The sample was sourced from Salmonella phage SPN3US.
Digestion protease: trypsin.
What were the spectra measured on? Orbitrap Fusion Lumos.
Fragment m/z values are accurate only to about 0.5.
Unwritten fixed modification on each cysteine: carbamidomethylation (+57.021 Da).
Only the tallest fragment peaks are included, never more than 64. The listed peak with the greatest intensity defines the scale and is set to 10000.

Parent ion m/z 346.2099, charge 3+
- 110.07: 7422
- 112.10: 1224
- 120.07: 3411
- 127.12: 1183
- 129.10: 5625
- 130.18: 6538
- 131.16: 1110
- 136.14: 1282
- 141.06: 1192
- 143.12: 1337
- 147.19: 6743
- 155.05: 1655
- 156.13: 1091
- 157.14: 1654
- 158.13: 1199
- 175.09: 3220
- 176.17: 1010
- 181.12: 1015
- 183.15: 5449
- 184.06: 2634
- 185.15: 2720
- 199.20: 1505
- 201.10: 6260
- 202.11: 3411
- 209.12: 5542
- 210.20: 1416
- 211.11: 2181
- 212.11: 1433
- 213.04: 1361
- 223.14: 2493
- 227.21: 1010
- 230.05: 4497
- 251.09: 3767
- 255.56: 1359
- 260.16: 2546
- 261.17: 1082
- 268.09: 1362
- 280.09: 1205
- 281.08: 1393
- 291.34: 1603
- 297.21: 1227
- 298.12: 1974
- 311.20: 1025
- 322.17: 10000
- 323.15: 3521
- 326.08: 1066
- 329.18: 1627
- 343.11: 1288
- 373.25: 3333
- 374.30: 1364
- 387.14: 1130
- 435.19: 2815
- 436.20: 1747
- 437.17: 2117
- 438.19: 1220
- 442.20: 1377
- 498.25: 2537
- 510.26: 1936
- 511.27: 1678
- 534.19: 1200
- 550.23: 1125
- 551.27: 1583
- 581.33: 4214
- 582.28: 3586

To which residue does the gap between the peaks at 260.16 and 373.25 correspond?
Between the peaks lies a gap of 113.09, matching leucine or isoleucine (L/I), for which the residue mass is 113.08.

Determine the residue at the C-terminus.
Lysine, symbol K.

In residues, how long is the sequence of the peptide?
The peptide has 9 residues.

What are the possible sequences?
LNDIAHLLK
Match probability: 99%

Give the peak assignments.
y1 at 147.19, y2 at 260.16, y3 at 373.25, y4 at 510.26, y5 at 581.33, y5++ at 291.34, b3 at 343.11, y1-H2O at 129.10, immonium H at 110.07

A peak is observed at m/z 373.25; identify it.
m/z 373.25 represents y3, namely the last 3 residues (LLK), charge 1+.

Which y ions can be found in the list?
y1, y2, y3, y4 and y5.

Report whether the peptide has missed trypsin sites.
Zero missed sites.

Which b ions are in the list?
b3.